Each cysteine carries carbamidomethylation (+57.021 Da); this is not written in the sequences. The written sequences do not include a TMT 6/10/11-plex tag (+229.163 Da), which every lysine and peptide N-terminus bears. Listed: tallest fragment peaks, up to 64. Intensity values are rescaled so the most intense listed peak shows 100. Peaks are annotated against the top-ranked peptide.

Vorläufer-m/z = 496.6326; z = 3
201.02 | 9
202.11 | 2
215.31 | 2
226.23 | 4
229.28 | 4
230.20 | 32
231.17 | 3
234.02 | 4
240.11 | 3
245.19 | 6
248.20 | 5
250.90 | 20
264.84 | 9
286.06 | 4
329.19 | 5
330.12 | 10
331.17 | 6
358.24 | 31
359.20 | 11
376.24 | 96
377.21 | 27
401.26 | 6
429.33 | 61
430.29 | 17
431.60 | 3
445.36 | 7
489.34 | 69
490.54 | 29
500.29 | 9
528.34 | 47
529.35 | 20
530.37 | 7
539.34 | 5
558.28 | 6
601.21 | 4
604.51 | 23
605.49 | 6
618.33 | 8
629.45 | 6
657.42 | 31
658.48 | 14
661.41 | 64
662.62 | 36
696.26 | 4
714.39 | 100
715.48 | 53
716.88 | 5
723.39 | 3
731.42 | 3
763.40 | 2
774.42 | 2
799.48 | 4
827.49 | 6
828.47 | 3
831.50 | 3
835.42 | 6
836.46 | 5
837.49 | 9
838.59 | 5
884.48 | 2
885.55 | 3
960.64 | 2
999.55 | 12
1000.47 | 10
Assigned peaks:
376.24 → y1
489.34 → y2
245.19 → y2^2
604.51 → y3
661.41 → y4
774.42 → y5
831.50 → y6
960.64 → y7
429.33 → b2
528.34 → b3
264.84 → b3^2
657.42 → b4
714.39 → b5
827.49 → b6
884.48 → b7
999.55 → b8
401.26 → a2
500.29 → b8^2 or a3
377.21 → y1+i
430.29 → b2+i
529.35 → b3+i
605.49 → y3+i
658.48 → b4+i
715.48 → b5+i
828.47 → b6+i
Sequence: QAVEGLGDLK, probability 99%
Molecular formula: C60[13C]8H116N14[15N]2O20
Intensity explained: 68%
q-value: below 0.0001
Protein: Histidine--tRNA ligase, cytoplasmic (Hars1, Q61035)
Location: 294-303

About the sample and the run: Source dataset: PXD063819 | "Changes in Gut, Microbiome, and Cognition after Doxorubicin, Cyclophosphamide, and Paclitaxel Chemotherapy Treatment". Sample organism: Mus musculus. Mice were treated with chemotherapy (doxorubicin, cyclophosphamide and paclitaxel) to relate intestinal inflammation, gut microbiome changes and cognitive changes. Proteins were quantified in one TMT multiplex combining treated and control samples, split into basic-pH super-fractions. The protein sample was treated with trypsin for digestion. Mass spectrometer: Orbitrap Eclipse. Fragment m/z values are accurate only to about 0.5.